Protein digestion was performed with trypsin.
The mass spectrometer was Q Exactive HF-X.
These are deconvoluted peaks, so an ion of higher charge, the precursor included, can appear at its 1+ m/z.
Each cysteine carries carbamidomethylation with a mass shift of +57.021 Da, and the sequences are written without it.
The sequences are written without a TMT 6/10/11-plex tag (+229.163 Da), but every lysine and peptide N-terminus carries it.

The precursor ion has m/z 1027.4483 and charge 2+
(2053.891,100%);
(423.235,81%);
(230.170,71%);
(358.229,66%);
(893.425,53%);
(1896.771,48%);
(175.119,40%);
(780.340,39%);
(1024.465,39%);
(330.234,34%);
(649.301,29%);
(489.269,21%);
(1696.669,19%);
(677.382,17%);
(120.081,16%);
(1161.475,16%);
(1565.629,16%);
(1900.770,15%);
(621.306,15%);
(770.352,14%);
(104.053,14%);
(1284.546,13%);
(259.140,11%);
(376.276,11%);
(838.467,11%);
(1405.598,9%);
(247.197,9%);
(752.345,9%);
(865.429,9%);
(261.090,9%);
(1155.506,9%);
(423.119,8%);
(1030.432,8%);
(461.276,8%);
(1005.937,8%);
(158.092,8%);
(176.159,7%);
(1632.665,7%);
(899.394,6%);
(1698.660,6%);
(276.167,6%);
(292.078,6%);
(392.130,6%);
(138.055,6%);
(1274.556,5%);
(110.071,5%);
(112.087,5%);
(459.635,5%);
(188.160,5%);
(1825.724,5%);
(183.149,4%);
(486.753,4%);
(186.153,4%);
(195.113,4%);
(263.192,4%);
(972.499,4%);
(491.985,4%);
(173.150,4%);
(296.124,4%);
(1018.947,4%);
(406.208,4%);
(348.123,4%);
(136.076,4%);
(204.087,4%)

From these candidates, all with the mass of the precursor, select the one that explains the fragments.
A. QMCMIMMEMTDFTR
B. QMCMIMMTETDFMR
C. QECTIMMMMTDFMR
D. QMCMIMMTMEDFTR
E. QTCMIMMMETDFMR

Selected: A, QMCMIMMEMTDFTR.

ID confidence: confident
Ions assigned: 104.053 Imm-M, 112.087 Imm-R-NH3, 120.081 Imm-F, 158.092 y1-NH3+, 175.119 y1+, 230.170 whole tag, 259.140 y2-NH3+, 261.090 int. ME, 276.167 y2+, 292.078 int. MC, 330.234 a1+, 348.123 int. MTD, 358.229 b1+, 392.130 int. MME, 406.208 y3-NH3+, 423.119 int. MCM, 423.235 y3+, 461.276 a2+, 489.269 b2+, 621.306 a3+, 649.301 b3+, 752.345 y6-H2O+, 770.352 y6+, 780.340 b4+, 865.429 a5+, 893.425 b5+, 899.394 y7+, 1024.465 b6+, 1030.432 y8+, 1155.506 b7+, 1161.475 y9+, 1274.556 y10+, 1284.546 b8+, 1405.598 y11+, 1565.629 y12+, 1696.669 y13+, 2053.891 p+